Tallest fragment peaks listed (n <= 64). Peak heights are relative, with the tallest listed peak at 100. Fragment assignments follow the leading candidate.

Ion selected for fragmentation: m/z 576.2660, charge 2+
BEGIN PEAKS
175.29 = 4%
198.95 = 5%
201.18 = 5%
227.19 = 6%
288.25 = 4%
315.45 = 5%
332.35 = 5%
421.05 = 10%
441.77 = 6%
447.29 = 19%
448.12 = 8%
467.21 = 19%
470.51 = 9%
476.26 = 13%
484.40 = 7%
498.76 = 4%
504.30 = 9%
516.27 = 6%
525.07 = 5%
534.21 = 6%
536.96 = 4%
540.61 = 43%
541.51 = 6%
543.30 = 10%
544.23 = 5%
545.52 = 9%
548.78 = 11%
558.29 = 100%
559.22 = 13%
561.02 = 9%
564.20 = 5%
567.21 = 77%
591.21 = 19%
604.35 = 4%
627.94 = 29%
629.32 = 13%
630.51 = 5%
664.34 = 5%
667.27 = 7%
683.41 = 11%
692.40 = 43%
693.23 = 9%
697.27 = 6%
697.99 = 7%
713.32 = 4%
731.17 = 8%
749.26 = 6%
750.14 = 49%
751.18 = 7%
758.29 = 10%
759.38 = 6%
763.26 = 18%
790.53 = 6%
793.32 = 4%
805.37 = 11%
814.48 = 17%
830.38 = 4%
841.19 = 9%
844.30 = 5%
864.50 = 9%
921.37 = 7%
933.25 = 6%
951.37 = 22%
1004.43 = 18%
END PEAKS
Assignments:
precursor-H2O++	567.21
y6	692.40
y10++	540.61
y9	951.37
y5	591.21
y9-H2O++	467.21
y7	763.26
y9++	476.26
y3	421.05
b6	561.02
y6 isotope	693.23
b8	731.17
y4	534.21
y4-H2O	516.27
b9-H2O	844.30
b8-H2O	713.32
Sequence: AESTATGLMDR
Confidence in the match: almost certain, 99%
Modifications: none | Molecular formula: C45H78N14O19S | Matched intensity: 38% | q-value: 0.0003 | Protein match: Os03g0324800 protein (Os03g0324800, A0A8J8Y1X1) | Position in protein: 160-170 | Protein's organism: Oryza sativa | Precursor neutral mass: 1150.517 Da | Order taken from the database: S3-T4, M9-R11

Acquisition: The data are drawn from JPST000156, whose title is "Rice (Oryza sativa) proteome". The sample derives from Oryza sativa. The sample: material: undifferentiated cultured cells; extract: tryptic digest; fraction: IEF fraction 1. For digestion, trypsin was used. Spectrometer: LTQ Orbitrap. Fragment masses are of low resolution, good to about 0.5 m/z.